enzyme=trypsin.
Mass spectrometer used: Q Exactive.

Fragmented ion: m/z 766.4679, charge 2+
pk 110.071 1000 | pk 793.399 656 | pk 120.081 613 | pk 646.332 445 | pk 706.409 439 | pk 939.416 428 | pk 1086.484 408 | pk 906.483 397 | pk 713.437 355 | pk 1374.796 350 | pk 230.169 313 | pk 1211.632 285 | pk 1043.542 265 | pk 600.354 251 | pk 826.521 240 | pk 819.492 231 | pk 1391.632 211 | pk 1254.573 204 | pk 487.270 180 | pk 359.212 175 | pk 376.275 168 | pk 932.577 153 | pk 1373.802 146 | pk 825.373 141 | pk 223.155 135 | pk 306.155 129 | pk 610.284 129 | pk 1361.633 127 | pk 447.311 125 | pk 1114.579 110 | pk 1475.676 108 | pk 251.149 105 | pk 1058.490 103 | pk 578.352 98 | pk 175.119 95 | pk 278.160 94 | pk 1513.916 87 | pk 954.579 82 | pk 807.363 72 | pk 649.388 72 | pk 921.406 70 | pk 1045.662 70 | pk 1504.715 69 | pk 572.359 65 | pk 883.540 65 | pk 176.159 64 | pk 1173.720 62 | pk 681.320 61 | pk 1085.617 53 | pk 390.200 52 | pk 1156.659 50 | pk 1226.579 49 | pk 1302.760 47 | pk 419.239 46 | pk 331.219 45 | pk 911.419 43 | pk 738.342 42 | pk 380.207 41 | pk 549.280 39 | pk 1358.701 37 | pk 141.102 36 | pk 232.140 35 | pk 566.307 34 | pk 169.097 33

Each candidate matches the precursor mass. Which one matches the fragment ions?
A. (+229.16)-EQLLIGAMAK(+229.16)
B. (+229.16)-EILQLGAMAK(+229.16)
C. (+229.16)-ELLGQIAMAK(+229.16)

A: (+229.16)-EQLLIGAMAK(+229.16). The matched b and y ions number 18 for A, 14 for B and 10 for C.

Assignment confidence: 0.99
Peak identities:
intact tag: 230.169
a1: 331.219
b1: 359.212
y1: 376.275
y2: 447.311
b2: 487.270
a3: 572.359
y3: 578.352
b3: 600.354
y4: 649.388
y5: 706.409
b4: 713.437
y6: 819.492
b5: 826.521
b6: 883.540
y7: 932.577
b7: 954.579
y8: 1045.662
b8: 1085.617
b9: 1156.659
y9: 1173.720